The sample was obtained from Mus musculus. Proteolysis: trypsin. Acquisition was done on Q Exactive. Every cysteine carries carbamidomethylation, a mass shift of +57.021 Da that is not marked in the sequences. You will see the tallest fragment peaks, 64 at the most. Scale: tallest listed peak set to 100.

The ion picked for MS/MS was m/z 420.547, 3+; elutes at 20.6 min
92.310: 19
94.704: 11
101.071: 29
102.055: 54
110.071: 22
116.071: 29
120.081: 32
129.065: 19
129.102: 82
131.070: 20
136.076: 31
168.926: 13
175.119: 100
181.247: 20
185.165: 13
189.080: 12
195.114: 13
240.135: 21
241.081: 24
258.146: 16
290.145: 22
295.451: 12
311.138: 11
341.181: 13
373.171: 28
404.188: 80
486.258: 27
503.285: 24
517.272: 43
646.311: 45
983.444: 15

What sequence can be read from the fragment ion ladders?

The precursor is at m/z 420.547, its charge is 3+, and its neutral mass is 1258.619 Da.

Stepping through the y ions from the C-terminus, beginning from water plus a proton (19.018):
y1 175.119: +156.101 = R
y2 290.145: +115.026 = D
y3 404.188: +114.043 = N
y4 517.272: +113.084 = L/I
y5 646.311: +129.039 = E
Step from the last y ion to MH+: 613.32 = an unresolved gap

Stepping through the b ions from the N-terminus, beginning from a proton (1.007):
b2 258.146: +257.139 = possibly E + K, or R + T
b3 373.171: +115.025 = D
b4 486.258: +113.087 = L/I

From b 486.258, y 646.311 and the neutral mass: 128.06 = Q

Reading, N- to C-terminus: [257.139 Da]DLQELNDR (unresolved stretches are given as masses). L = Leu or Ile.

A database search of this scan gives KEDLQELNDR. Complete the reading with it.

KE weighs 257.138, for the gap of 257.139.
Whole peptide: calculated 1258.615 Da, measured 1258.619.

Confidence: 0.99
Ions assigned: 101.071 (Q immonium), 102.055 (E immonium), 175.119 (y1+), 240.135 (b2-H2O+), 258.146 (b2+), 290.145 (y2+), 373.171 (b3+), 404.188 (y3+), 486.258 (b4+), 517.272 (y4+), 646.311 (y5+)